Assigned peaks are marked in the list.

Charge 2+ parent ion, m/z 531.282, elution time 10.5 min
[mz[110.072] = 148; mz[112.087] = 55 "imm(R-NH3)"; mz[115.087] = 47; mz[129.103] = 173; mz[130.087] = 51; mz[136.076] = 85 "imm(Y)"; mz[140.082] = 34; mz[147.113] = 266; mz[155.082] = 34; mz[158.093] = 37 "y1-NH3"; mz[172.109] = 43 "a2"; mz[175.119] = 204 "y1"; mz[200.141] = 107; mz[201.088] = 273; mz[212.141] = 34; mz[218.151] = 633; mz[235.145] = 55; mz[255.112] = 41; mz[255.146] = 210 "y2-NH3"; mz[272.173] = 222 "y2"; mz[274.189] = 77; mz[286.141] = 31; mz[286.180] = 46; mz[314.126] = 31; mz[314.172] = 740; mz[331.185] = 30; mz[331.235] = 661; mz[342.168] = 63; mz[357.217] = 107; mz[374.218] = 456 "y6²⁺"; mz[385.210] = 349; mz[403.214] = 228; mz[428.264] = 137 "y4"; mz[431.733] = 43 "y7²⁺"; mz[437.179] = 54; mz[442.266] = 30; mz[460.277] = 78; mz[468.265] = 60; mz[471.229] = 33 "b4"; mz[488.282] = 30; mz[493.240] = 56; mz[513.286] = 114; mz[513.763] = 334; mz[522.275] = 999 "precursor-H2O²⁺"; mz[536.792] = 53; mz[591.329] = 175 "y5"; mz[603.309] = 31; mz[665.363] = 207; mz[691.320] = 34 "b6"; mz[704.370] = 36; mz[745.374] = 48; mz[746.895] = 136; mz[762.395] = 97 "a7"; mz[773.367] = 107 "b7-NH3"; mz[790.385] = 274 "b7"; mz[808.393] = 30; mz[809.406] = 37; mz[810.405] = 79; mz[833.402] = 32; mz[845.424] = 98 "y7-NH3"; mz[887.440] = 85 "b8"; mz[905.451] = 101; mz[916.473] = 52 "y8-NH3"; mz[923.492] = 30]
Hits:
* QADRYGVPR	99%
Bond coverage: 7 of 8 | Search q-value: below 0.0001 | Protein: Elongation factor G (fusA, Q72CI3) | Protein positions: 122-130 | Neutral mass: 1060.549 Da

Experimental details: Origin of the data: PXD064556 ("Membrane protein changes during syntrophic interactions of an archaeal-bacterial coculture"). Species listed for the study: Nitratidesulfovibrio vulgaris str. Hildenborough and Methanococcus maripaludis S2. The sample: material: whole cells; medium: CCMA medium, anaerobic, 37 °C; time: stationary phase. Proteolytic enzyme: trypsin. MS2 spectra: HCD, acquired on Orbitrap Exploris 480.